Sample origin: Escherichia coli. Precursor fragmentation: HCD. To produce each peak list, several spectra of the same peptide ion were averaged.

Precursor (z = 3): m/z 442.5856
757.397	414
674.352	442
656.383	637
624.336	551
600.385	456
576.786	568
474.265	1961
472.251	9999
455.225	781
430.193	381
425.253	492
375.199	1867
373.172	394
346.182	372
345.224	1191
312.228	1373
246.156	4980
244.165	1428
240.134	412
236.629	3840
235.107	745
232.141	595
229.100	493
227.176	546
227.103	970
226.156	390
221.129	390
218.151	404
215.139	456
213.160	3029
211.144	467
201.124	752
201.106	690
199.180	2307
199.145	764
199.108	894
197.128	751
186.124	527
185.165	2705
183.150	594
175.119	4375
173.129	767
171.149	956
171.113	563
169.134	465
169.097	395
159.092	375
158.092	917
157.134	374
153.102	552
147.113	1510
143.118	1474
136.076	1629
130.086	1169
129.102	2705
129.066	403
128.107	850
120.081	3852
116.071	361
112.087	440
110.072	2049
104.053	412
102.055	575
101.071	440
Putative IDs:
  VLVVGTDGIPEAR (prob. 99%)
Modifications: none
Intensity explained: 53%
Species: Escherichia coli
Stretches of unproven order: V1-L2, V4-I9
Peak annotations: 175.119 -> y1, 246.156 -> y2, 375.199 -> y3, 472.251 -> y4, 236.629 -> y4^2, 213.160 -> b2, 312.228 -> b3, 158.092 -> y1-NH3, 455.225 -> y4-NH3, 185.165 -> a2, 143.118 -> int GI-CO, 171.113 -> int GI, 171.149 -> int VV-CO, 183.150 -> int IP-CO, 199.108 -> int PE-CO, 199.145 -> int VV, 211.144 -> int IP, 227.103 -> int PE, 373.172 -> int VGTD, 102.055 -> imm(E), 112.087 -> imm(R-NH3)